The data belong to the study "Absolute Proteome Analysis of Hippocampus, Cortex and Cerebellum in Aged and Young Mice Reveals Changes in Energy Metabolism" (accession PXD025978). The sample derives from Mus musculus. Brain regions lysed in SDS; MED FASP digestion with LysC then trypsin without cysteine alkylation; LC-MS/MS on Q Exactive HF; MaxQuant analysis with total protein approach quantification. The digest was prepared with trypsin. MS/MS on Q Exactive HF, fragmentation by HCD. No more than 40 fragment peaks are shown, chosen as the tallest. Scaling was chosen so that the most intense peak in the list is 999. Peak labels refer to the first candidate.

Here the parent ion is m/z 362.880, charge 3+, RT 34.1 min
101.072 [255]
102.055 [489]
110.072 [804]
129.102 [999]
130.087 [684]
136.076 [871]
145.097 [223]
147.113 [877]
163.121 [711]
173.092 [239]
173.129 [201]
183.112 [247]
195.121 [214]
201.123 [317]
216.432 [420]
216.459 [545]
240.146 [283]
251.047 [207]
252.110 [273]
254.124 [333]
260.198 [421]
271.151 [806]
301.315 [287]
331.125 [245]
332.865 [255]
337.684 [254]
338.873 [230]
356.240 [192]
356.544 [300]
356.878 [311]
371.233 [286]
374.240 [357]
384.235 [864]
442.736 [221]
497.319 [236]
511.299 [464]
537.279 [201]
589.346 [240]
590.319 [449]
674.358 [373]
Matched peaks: {"y1": 147.113, "y2": 260.198, "y3^2": 195.121, "y5": 590.319, "b2": 271.151, "b3": 384.235, "b4": 497.319, "y1-18": 129.102, "y1-17": 130.087, "y3-18": 371.233, "b2-17": 254.124, "a3": 356.240, "precursor-18^3": 356.878, "int SNE": 331.125, "E immonium": 102.055}
Putative peptide: NRLLSNELK
Probability correct: 99%
Other candidates: nothing close
Modified residues: none
Molecular formula: C46H83N15O15
Monoisotopic mass: 1085.6193 Da
Backbone bonds with an ion: 6 of 8
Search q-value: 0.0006
Species: Mus musculus
Observed mass: 1085.618 Da
Order not fixed by the main ion series: N1-R2, S5-N6